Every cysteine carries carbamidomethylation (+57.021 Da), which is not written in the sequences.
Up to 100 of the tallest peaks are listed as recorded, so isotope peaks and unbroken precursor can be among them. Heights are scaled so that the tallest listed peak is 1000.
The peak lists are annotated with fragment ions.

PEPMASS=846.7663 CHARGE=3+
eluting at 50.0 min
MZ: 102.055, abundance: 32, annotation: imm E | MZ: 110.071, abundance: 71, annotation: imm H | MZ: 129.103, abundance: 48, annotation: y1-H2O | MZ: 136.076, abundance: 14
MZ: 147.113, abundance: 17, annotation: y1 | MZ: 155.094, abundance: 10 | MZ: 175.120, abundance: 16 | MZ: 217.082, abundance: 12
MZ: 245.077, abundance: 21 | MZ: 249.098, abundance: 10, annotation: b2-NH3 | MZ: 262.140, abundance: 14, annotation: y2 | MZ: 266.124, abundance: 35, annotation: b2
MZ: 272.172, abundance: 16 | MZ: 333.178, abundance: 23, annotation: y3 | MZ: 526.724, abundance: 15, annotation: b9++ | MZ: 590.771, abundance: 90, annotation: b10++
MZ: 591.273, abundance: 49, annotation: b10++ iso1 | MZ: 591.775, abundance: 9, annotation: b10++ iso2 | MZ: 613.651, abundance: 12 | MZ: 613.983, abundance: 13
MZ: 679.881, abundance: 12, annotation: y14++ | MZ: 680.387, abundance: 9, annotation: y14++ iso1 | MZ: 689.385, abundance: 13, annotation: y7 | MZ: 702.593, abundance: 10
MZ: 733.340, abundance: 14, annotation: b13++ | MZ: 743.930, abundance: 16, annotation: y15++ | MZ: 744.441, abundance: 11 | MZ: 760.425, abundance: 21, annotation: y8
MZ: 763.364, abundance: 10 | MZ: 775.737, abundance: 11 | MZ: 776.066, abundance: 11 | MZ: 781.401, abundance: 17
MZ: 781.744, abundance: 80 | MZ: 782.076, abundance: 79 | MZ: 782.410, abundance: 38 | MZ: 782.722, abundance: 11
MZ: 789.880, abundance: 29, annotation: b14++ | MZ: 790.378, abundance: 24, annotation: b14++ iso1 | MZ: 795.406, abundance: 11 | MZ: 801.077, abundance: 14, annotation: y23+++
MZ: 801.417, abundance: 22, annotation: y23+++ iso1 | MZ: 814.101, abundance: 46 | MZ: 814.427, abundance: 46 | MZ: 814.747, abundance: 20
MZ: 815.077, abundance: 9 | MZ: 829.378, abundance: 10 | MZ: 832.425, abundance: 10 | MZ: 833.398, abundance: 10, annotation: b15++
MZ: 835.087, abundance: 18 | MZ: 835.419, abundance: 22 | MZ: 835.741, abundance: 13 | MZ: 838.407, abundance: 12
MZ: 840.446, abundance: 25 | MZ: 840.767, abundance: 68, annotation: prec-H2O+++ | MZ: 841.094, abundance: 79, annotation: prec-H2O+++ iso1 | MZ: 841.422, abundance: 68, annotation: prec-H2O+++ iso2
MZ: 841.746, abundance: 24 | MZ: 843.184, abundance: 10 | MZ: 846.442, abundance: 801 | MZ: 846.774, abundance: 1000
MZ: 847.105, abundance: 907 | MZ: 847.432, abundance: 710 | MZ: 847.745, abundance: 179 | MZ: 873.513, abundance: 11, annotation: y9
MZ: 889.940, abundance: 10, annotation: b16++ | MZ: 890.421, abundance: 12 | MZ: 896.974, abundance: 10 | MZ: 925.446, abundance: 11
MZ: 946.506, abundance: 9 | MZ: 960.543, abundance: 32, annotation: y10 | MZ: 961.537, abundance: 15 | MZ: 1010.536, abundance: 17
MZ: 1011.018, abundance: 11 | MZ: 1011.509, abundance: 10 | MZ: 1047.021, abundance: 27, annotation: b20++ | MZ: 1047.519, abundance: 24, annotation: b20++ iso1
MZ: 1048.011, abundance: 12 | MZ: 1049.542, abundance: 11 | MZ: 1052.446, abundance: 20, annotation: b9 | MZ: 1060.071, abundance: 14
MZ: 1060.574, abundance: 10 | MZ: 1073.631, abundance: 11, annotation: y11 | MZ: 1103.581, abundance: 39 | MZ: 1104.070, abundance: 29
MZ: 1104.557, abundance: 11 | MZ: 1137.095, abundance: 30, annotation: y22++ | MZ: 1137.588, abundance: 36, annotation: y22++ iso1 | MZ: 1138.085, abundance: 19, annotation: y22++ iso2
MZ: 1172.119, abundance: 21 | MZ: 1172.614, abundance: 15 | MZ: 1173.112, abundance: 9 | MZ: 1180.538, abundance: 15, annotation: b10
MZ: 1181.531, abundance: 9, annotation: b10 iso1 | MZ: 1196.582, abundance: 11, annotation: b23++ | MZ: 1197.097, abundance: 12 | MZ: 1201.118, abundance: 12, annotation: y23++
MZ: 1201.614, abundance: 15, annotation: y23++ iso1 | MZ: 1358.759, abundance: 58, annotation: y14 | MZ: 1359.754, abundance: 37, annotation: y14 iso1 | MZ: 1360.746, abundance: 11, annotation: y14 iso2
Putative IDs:
- HQEENKGNDKPSTISLATAAIADK - 99%
Formula: C106H176N32O40; Theoretical neutral mass: 2537.2722 Da; Intensity explained: 21%; Backbone bonds with an ion: 13 of 23; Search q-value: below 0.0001; Neutral mass: 2537.277 Da

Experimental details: Sample conditions: material: tempeh; extract: SDS lysate, S-Trap tryptic peptides. For digestion, trypsin was used. Fragmentation: HCD; instrument: Orbitrap Exploris 480.